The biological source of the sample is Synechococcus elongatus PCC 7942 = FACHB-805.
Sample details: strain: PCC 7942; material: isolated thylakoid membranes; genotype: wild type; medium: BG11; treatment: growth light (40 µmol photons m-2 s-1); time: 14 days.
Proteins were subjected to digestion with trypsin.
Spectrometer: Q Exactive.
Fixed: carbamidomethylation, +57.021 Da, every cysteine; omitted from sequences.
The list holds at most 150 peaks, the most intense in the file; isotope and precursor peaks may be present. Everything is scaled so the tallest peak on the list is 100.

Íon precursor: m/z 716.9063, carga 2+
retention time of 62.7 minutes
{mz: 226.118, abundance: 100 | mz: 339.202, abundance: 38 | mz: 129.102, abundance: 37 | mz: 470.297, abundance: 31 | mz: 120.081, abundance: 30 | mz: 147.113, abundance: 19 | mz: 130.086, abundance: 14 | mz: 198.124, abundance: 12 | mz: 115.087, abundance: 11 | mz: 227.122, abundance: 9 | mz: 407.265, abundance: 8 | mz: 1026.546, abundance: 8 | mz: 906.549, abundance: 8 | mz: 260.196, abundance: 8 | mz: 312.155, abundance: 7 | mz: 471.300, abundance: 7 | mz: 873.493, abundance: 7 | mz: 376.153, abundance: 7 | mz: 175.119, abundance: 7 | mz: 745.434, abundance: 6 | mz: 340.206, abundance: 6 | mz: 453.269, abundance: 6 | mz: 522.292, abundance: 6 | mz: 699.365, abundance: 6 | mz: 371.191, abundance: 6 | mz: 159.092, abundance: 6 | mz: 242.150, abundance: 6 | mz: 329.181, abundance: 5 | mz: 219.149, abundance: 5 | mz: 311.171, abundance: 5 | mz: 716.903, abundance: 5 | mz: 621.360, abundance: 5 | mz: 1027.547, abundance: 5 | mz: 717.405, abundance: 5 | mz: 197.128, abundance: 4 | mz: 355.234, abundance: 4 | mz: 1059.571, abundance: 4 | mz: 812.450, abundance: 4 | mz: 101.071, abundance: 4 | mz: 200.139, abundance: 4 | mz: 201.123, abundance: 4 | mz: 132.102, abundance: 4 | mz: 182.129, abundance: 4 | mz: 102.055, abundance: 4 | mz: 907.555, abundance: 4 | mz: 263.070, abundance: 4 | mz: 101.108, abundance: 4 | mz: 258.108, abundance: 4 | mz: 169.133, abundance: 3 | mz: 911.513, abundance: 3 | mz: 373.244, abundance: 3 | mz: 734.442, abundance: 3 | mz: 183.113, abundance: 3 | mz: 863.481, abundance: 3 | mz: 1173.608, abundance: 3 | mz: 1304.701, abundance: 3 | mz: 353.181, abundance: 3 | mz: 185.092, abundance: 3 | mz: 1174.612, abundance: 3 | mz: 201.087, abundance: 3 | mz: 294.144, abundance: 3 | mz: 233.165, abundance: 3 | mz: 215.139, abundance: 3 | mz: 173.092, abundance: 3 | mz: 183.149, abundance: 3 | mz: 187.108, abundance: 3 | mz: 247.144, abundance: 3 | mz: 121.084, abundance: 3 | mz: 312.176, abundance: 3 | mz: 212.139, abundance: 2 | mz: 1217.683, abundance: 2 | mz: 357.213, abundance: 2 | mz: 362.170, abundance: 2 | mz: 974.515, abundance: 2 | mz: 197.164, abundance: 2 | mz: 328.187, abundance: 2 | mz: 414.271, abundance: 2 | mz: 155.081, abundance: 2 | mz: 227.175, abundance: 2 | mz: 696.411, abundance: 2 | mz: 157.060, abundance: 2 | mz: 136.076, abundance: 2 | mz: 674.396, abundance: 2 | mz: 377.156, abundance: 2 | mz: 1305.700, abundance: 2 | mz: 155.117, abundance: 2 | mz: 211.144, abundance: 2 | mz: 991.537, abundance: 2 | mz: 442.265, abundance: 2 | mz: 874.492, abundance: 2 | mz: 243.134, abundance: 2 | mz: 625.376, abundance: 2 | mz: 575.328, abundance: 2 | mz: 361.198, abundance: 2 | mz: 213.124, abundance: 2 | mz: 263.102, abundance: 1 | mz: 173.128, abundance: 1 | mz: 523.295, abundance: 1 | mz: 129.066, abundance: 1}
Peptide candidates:
- KAELQEIVDFLK - very strong, 99%
Formula: C66H109N15O20 | Precursor error: +0.5 ppm | Matched intensity: 40% | Bonds covered: 11 of 11 | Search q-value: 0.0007 | Cleavage: one end was not made by the enzyme | Stretches of unproven order: none
Annotated peaks: y(1)+ 147.113, y(2)+ 260.196, y(3)+ 407.265, y(4)+ 522.292, y(5)+ 621.360, y(6)+ 734.442, y(7)+ 863.481, y(8)+ 991.537, y(11)+ 1304.701, b(2)+ 200.139, b(3)+ 329.181, b(4)+ 442.265, b(6)+ 699.365, b(7)+ 812.450, b(8)+ 911.513, b(9)+ 1026.546, b(10)+ 1173.608, y(1)-H2O+ 129.102, y(1)-NH3+ 130.086, y(8)-NH3+ 974.515, b(2)-H2O+ 182.129, b(2)-NH3+ 183.113, b(3)-H2O+ 311.171, b(3)-NH3+ 312.155, a(1)+ 101.108, a(4)+ 414.271, precursor++ 716.903, internal-IVD 328.187, internal-ELQ-H2O 353.181, internal-VDF 362.170, internal-ELQ 371.191, immonium Q 101.071, immonium E 102.055, immonium F 120.081, immonium F iso1 121.084, b(3)-H2O+ iso1 312.176, y(4)+ iso1 523.295, precursor++ iso1 717.405, b(9)+ iso1 1027.547, b(10)+ iso1 1174.612, y(11)+ iso1 1305.700